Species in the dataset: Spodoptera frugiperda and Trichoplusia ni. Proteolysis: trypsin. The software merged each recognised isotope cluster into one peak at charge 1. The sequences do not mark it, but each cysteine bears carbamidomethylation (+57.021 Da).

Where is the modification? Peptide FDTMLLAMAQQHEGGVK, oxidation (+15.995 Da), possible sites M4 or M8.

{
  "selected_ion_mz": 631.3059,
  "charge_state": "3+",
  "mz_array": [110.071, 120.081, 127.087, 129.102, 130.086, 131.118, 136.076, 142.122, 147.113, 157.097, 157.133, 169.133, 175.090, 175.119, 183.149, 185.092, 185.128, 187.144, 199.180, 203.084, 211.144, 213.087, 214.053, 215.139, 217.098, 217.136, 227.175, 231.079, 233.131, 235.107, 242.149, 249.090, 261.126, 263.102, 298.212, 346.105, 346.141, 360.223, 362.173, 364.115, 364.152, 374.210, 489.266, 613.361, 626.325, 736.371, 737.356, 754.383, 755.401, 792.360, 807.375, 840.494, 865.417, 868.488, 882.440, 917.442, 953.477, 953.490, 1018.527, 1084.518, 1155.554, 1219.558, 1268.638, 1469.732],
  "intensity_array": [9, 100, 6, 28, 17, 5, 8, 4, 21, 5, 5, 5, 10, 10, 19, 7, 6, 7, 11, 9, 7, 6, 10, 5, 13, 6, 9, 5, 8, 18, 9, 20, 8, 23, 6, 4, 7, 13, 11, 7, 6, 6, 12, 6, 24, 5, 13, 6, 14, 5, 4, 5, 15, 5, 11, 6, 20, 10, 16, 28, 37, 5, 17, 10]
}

The site is M4: FDTM[Oxidation]LLAMAQQHEGGVK. Compatible with y10 at 1084.518, y11 at 1155.554 and y12 at 1268.638: M4. Not compatible: M8.

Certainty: 0.99
Identified fragments:
110.071 H immonium
120.081 F immonium
129.102 y1-H2O
130.086 y1-NH3
147.113 y1
157.097 internal GV
157.133 internal LA-CO
175.090 internal AM-CO
185.128 internal LA
199.180 internal LL-CO
203.084 internal AM
227.175 internal LL
231.079 internal TM[Oxidation]-H2O
233.131 internal M[Oxidation]L-CO
235.107 a2
249.090 internal TM[Oxidation]
261.126 internal M[Oxidation]L
263.102 b2
298.212 internal LLA
346.105 internal DTM[Oxidation]-H2O
346.141 b3-H2O
360.223 y4
362.173 internal TM[Oxidation]L
364.115 internal DTM[Oxidation]
364.152 b3
374.210 internal M[Oxidation]LL
489.266 y5
626.325 y6
736.371 y7-H2O
737.356 b6
754.383 y7
865.417 y8-NH3
882.440 y8
953.477 y9
1084.518 y10
1155.554 y11
1268.638 y12